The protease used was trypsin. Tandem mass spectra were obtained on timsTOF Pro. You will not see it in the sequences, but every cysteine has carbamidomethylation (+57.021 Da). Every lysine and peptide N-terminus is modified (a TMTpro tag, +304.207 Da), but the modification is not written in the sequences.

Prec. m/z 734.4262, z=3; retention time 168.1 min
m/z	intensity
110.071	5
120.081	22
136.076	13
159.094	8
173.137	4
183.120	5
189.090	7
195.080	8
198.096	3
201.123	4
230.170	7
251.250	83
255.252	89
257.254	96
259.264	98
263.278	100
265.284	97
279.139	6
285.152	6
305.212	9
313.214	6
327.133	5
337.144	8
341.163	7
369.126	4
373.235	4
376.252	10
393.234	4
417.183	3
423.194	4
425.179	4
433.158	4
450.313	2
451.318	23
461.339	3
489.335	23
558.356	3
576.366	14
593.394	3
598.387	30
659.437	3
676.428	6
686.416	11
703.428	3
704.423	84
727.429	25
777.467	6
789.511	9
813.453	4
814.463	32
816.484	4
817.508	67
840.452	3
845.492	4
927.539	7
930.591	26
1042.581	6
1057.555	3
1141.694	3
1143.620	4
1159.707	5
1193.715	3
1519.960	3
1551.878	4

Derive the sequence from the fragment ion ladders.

Charge 3+ and m/z 734.4262 put the neutral mass of the precursor at 2200.257 Da.

y ladder, read from the C-terminal end, beginning with water plus a proton (19.018):
y1 451.318: +432.300 = K(+304.21)
y2 598.387: +147.069 = F
y3 727.429: +129.042 = E
y4 814.463: +87.034 = S
y5 927.539: +113.076 = L/I
y6 1042.581: +115.042 = D
y7 1143.620: +101.039 = T
Mass difference, last y ion to MH+: 1057.64 = an unassigned stretch

Reading from the N-terminal end, the b series starts at a proton (1.007):
b1 376.252: +375.245 = A with the terminal +304.21
b2 489.335: +113.083 = L/I
b3 576.366: +87.031 = S
b4 704.423: +128.057 = Q
b5 817.508: +113.085 = L/I
b6 930.591: +113.083 = L/I
b8 1159.707: +229.116 = a gap that fits Q + T (order open)

Given the precursor mass, the b ion at 930.591 and the y ion at 1143.620 break bonds that are 128.06 apart: Q

The matched peptide is AISQLLQTDLSEFK, calculated mass 2200.260 Da. The steps do not tell L from I, so the letters chosen there are not shown by the ladders.

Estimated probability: 99%
Annotated peaks: 704.423 -> b4; 817.508 -> b5; 814.463 -> y4; 598.387 -> y2; 930.591 -> b6; 727.429 -> y3; 451.318 -> y1; 489.335 -> b2; 120.081 -> Imm-F; 576.366 -> b3; 686.416 -> b4-H2O; 376.252 -> b1; 305.212 -> intact tag; 789.511 -> a5; 927.539 -> y5; 676.428 -> a4; 1042.581 -> y6; 1159.707 -> b8; 1143.620 -> y7; 813.453 -> y11^2+; 461.339 -> a2; 1141.694 -> b8-H2O; 558.356 -> b3-H2O